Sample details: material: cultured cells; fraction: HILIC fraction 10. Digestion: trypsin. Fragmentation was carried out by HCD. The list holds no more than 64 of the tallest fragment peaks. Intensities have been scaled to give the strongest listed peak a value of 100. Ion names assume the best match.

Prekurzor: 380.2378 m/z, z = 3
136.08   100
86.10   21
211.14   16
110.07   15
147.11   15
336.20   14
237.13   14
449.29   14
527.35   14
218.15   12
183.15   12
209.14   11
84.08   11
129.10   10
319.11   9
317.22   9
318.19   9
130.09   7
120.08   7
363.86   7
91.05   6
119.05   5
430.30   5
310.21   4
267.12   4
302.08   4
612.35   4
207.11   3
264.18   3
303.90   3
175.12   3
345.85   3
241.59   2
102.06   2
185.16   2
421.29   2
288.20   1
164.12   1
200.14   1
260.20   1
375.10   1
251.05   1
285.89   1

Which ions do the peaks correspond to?
y1 +K (147.11); y2 +A (218.15); y3 +V (317.22); y4 +L (430.30); y5 +P (527.35); y5^2+ (264.18); b2 +HV (237.13); b3 +V (336.20); b4 +L (449.29); b5 +Y (612.35); y1-18 (129.10); y1-17 (130.09); y2-18 (200.14); b3-18 (318.19); a2 (209.14); a4 (421.29); internal PL-28 (183.15); internal PL (211.14); internal PLV (310.21); imm K-17 (84.08); imm L/I (86.10); imm H (110.07); imm Y (136.08)

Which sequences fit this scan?
1) HVVLYPLVAK - near certain

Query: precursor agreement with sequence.
Since the calculated m/z is 380.2376, the error works out to +0.5 ppm.

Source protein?
AH receptor-interacting protein (AIP, O00170), residues 94 to 103.

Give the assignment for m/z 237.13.
The m/z 237.13 peak is b2, meaning the first 2 residues (HV), charge 1+.